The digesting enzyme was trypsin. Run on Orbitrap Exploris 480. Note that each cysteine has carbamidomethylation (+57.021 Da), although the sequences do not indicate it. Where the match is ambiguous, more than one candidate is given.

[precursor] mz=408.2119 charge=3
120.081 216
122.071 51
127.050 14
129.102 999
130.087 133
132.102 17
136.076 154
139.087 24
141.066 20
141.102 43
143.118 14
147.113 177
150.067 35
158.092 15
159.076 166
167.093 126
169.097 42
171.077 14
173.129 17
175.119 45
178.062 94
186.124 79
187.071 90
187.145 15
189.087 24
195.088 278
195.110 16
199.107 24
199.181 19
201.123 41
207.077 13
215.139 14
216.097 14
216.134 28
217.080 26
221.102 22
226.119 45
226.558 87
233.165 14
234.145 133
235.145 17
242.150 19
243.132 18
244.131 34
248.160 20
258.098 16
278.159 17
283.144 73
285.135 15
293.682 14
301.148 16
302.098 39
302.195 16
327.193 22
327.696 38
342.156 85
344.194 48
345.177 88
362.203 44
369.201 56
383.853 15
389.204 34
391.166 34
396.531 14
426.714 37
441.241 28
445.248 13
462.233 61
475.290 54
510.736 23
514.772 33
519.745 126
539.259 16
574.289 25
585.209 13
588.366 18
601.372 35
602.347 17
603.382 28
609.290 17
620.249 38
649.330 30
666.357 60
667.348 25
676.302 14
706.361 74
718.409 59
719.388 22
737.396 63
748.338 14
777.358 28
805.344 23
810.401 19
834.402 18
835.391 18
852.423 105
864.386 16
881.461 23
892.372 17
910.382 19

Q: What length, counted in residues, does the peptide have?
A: Its length is 10 residues.

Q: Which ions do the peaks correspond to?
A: imm(F) = 120.08 | y_1-H2O = 129.10 | y_1-NH3 = 130.09 | imm(Y) = 136.08 | y_1 = 147.11 | a_2 = 167.09 | b_2 = 195.09 | y_2-H2O = 216.13 | y_2 = 234.15 | y_5-NH3^2 = 293.68 | y_5^2 = 302.20 | b_3 = 342.16 | y_3-H2O = 344.19 | y_3-NH3 = 345.18 | y_3 = 362.20 | y_9^3 = 389.20 | y_7^2 = 441.24 | y_4 = 475.29 | y_8^2 = 514.77 | y_5 = 603.38 | b_5 = 620.25 | y_6 = 718.41 | b_6 = 748.34

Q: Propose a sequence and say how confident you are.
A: GHFYDKIQSK
Confidence: 0.99